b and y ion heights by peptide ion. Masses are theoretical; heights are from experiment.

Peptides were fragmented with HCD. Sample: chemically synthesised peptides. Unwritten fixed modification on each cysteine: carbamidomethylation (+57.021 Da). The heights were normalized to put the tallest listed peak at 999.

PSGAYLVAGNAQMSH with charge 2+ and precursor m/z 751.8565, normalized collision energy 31
156.08 999 y1+
185.09 90 b2+
242.11 190 b3+
243.11 220 y2+
313.15 430 b4+
374.15 140 y3+
476.21 310 b5+
502.21 80 y4+
573.24 100 y5+
589.30 330 b6+
687.29 50 y6+
688.37 90 b7+
744.31 260 y7+
759.40 40 b8+
815.35 460 y8+
914.41 350 y9+
930.47 20 b10+
1027.50 160 y10+
1129.56 10 b12+
1190.56 100 y11+
1261.60 20 y12+
1318.62 40 y13+
1405.65 40 y14+

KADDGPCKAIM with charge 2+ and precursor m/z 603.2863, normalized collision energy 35
150.06 274 y1+
200.14 137 b2+
263.14 314 y2+
315.17 196 b3+
430.19 372 b4+
436.70 59 b8++
462.27 78 y4+
472.22 999 b9++
487.21 98 b5+
528.76 333 b10++
584.27 59 b6+
719.36 39 y6+
744.30 510 b7+
776.38 98 y7+
872.39 255 b8+
891.41 39 y8+
943.43 196 b9+
1006.43 39 y9+
1056.51 39 b10+
1077.47 59 y10+

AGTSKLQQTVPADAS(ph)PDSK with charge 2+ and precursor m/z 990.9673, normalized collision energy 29
234.14 220 y2+
445.24 180 b5+
446.22 669 y4+
558.32 559 b6+
684.26 180 y6+
686.38 250 b7+
814.44 260 b8+
967.38 999 y9+
1014.56 989 b10+

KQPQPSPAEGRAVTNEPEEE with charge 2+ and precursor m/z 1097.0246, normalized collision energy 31
257.16 120 b2+
277.10 20 y2+
354.21 20 b3+
406.15 10 y3+
482.27 150 b4+
503.20 410 y4+
624.33 10 b12++
632.24 30 y5+
666.36 40 b6+
746.28 10 y6+
764.35 70 y14++
781.41 20 b15++
807.87 10 y15++
845.93 160 b16++
856.39 350 y16++
894.46 10 b17++
920.42 30 y17++
958.98 60 b18++
963.49 40 b9+
968.95 999 y18++
1023.50 80 b19++
1032.98 60 y19++
1173.54 10 y10+
1230.56 90 y11+
1346.72 30 b13+
1359.60 20 y12+
1430.64 20 y13+
1527.69 150 y14+
1614.72 30 y15+
1690.85 40 b16+
1711.78 310 y16+
1936.89 140 y18+

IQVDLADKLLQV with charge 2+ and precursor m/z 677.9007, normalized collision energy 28
118.09 20 y1+
242.15 999 b2+
246.14 160 y2+
341.22 130 b3+
359.23 40 y3+
456.25 120 b4+
498.79 40 b9++
555.33 20 b10++
569.33 60 b5+
600.41 60 y5+
619.36 40 b11++
621.36 20 y11++
640.37 40 b6+
715.43 120 y6+
786.47 210 y7+
883.49 60 b8+
899.56 110 y8+
996.57 370 b9+
1014.58 300 y9+
1109.66 240 b10+
1113.65 559 y10+
1237.72 10 b11+

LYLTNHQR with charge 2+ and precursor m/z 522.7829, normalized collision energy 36
175.12 230 y1+
277.15 430 b2+
277.64 60 y4++
303.18 130 y2+
328.17 120 y5++
384.71 200 y6++
440.24 220 y3+
466.24 130 y7++
554.28 340 y4+
655.33 889 y5+
768.41 999 y6+
931.47 280 y7+

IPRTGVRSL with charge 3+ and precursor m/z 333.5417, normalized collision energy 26
394.74 20 y7++
434.26 20 b8++
443.27 999 y8++
632.37 10 y6+

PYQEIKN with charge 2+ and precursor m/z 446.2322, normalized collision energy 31
133.06 539 y1+
261.12 400 b2+
261.16 719 y2+
374.24 260 y3+
389.18 559 b3+
503.28 160 y4+
518.22 999 b4+
631.34 270 y5+
794.40 400 y6+